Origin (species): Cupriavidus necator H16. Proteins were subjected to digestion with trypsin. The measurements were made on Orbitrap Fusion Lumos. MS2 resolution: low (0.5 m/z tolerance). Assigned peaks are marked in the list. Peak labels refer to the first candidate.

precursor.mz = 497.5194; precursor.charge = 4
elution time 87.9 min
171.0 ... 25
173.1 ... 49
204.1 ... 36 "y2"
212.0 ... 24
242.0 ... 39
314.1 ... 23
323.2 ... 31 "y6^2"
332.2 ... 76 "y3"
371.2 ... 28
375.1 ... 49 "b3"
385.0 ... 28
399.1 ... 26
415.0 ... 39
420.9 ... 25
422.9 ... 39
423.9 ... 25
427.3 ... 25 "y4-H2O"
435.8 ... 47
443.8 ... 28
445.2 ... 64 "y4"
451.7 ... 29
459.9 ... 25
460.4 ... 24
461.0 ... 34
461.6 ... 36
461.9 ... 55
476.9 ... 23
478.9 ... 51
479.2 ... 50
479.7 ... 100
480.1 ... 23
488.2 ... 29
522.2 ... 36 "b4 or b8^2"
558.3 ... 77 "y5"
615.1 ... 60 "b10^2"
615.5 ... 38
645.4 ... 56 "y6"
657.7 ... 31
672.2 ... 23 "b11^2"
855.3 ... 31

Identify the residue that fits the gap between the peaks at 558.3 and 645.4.
The peaks are 87.1 apart, matching serine (S) with residue mass 87.0.

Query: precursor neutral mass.
The neutral mass is 1986.048 Da, from (m/z − 1.00728) × 4.

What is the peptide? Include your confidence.
M[Oxidation]KVFYDKDADLSLIKGK
How sure: secure
Other possibilities: -